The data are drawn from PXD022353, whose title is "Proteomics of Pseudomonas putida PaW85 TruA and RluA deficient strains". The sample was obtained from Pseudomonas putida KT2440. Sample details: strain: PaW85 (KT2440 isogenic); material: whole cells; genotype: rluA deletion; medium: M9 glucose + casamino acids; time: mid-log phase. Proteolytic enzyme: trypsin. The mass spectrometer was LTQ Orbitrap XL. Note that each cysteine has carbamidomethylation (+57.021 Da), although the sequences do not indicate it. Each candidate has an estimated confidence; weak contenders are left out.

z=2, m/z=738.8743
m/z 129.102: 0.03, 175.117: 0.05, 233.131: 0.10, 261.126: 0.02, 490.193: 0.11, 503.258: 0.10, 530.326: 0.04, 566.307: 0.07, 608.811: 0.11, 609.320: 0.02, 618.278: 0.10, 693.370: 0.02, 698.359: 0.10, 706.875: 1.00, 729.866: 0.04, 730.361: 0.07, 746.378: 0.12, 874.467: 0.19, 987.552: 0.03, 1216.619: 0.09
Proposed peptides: {"M[Oxidation]INDIKKDAQER": "99%"}
Calculated mass: 1475.7402 Da | Precursor error: -4.2 ppm | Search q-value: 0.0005 | Stretches of unproven order: M1-I2, N3-D4, A9-E11
Assigned peaks:
m/z 129.102: 0.03 unknown, 175.117: 0.05 y1, 233.131: 0.10 a2, 261.126: 0.02 b2, 490.193: 0.11 b4, 503.258: 0.10 y4, 530.326: 0.04 unknown, 566.307: 0.07 unknown, 608.811: 0.11 y10 2+, 609.320: 0.02 unknown, 618.278: 0.10 y5, 693.370: 0.02 unknown, 698.359: 0.10 unknown, 706.875: 1.00 p-CH4SO 2+, 729.866: 0.04 p-H2O 2+, 730.361: 0.07 p-NH3 2+, 746.378: 0.12 y6, 874.467: 0.19 y7, 987.552: 0.03 y8, 1216.619: 0.09 y10